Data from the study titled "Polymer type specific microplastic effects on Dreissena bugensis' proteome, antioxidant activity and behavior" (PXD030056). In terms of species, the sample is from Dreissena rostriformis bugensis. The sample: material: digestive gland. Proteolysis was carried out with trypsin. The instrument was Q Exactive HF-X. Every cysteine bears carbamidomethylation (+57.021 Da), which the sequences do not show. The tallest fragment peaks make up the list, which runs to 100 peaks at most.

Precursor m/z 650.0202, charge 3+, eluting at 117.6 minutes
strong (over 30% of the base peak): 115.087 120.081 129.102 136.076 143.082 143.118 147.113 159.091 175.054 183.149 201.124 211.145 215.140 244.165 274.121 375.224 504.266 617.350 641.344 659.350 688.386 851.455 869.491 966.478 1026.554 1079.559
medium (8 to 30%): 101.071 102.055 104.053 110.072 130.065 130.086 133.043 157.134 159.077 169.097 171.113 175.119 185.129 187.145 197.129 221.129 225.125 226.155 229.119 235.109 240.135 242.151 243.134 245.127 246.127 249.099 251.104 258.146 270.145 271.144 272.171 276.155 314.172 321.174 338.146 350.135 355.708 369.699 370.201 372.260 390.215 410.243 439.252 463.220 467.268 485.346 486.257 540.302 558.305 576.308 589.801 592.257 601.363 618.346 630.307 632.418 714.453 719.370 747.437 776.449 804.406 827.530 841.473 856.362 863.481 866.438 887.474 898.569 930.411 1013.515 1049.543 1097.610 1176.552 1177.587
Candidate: KNFPATPILDYAIEVEK
Certainty: 0.99
Modified residues: none
Error: +1.8 ppm
Explained intensity: 41%
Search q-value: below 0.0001
Observed mass: 1947.039 Da
Peak annotations:
102.055 immonium E
120.081 immonium F
129.102 y1-H2O
130.086 y1-NH3
136.076 immonium Y
147.113 y1
258.146 y2-H2O
270.145 internal PAT
271.144 b5-NH3++
276.155 y2
314.172 internal AIE
321.174 b6-H2O++
350.135 internal DYA
369.699 b7-H2O++
375.224 y3
390.215 b3
439.252 internal PILD
463.220 internal LDYA
486.257 y4-H2O
504.266 y4
558.305 b5
617.350 y5
641.344 b6-H2O
659.350 b6
688.386 y6
851.455 y7
869.491 b8
966.478 y8
1079.559 y9
1097.610 b10